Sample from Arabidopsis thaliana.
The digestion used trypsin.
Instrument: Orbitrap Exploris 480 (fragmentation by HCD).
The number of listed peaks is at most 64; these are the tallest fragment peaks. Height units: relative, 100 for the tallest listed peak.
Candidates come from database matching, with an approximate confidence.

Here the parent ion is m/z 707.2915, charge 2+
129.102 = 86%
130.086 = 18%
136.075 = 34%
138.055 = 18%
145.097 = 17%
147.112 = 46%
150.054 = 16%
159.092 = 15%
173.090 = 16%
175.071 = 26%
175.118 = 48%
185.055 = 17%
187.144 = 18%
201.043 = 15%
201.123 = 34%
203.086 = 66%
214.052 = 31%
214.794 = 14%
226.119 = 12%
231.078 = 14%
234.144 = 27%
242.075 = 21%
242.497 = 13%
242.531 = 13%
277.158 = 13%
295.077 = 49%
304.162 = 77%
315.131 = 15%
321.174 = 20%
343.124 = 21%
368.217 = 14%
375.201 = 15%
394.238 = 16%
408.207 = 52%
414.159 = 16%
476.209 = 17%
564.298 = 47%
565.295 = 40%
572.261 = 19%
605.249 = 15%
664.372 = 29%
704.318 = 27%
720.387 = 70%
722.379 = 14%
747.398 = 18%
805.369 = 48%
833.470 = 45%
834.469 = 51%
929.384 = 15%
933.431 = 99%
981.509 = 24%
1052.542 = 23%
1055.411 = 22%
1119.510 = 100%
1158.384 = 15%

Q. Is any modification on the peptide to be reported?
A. Yes, report oxidation on M1 and oxidation on M2.

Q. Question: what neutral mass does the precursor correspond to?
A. Result 1412.568 Da; calc: (m/z − 1.00728) × 2.

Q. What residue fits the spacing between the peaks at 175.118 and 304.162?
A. Peak-to-peak difference 129.044; matches glutamate (E), residue mass 129.043.

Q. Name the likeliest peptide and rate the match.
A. M(+15.99)M(+15.99)WGATVEGDER (confidence 0.99)

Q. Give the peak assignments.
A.
1119.510,y10
933.431,y9
304.162,y2
295.077,b2
805.369,y7
175.118,y1
704.318,y6
476.209,y4
159.092,imm W
605.249,y5
231.078,b2-CH4SO
Likely co-fragmented peptide: DSGTAM(+15.99)LGVGVSSSK, charge 2, m/z 706.34; its peaks: y1 147.112, y2 234.144, y3 321.174, y4 408.207, y6 564.298, y8 720.387, y9 833.470